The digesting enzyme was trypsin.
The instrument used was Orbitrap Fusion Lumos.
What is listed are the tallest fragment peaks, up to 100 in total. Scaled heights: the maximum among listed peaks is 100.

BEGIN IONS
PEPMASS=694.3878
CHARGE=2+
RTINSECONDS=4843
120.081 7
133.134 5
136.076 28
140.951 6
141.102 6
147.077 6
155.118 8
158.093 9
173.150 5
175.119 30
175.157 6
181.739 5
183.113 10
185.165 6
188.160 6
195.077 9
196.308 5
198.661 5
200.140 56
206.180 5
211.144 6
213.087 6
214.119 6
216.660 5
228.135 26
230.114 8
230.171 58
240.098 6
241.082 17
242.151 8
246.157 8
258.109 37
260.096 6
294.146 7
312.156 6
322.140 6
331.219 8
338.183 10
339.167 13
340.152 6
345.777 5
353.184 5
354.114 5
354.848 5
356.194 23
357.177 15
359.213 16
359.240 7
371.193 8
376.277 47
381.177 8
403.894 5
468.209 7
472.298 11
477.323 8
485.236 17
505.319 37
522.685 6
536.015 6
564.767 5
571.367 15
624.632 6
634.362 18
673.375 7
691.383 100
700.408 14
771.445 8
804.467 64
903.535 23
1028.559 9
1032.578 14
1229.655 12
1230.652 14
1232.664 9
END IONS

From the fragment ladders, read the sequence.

The precursor, m/z 694.3878 with charge state 2+, has neutral mass 1386.761 Da.

Here is the y series, read from the C-terminus and starting from water plus a proton (19.018):
y1 376.277: +357.259 = K(+229.16)
y2 505.319: +129.042 = E
y3 634.362: +129.043 = E
y4 691.383: +57.021 = G
y5 804.467: +113.084 = L/I
y6 903.535: +99.068 = V
y7 1032.578: +129.043 = E
From the final y ion to the whole peptide (MH+): 355.19 = an unassigned stretch

b ladder (N-terminus first), start = proton (1.007):
b2 228.135: +227.128 = a mass that would fit A + R, or L/I + N, or Q + V
b3 356.194: +128.059 = Q
b4 485.236: +129.042 = E

Sequence with mass gaps: [gap 227.128]QEVLGEEK(tmt). Any L could be I.

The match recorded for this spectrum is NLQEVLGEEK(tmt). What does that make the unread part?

NL accounts for the 227.128 gap (calc. 227.127).
The peptide's calculated mass is 1386.756 Da.

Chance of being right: 0.99
Fragment annotation: 200.140 a2, 228.135 b2, 230.114 int(QE-28), 230.171 tag ion, 240.098 int(QE-18), 242.151 int(LQ), 258.109 int(QE), 338.183 b3-18, 339.167 b3-17, 353.184 int(LQE-18), 356.194 b3, 357.177 int(QEV), 371.193 int(LQE), 376.277 y1, 468.209 b4-17, 485.236 b4, 505.319 y2, 634.362 y3, 673.375 y4-18, 691.383 y4, 804.467 y5, 903.535 y6, 1032.578 y7